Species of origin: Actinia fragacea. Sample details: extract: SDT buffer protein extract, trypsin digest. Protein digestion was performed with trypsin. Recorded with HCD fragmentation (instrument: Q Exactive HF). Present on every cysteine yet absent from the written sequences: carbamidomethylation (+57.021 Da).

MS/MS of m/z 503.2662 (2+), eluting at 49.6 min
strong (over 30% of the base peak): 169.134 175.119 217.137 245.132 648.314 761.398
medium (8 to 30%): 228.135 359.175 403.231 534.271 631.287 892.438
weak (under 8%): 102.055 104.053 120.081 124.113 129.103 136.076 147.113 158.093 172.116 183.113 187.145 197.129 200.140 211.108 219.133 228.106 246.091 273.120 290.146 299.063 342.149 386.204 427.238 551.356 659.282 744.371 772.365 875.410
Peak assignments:
175.119,y1 +R
290.146,y2 +D
403.231,y3 +L
534.271,y4 +M
648.314,y5 +N
761.398,y6 +I
892.438,y7 +M
245.132,b2 +LM
158.093,y1-NH3
273.120,y2-NH3
386.204,y3-NH3
631.287,y5-NH3
744.371,y6-NH3
875.410,y7-NH3
217.137,a2
200.140,int. IN-CO
228.135,int. IN
246.091,int. NM
359.175,int. MIN
104.053,imm M
ID: LMINMLDR, probability 0.99
Modified residues: none
Chemical formula: C42H76N12O12S2
Monoisotopic mass: 1004.5147 Da
Precursor mass error: +3.1 ppm
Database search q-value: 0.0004
From protein: Sorcin-like isoform X1 (LOC116305206, A0A6P8IVC6)
Position in protein: 69-76
Measured neutral mass: 1004.518 Da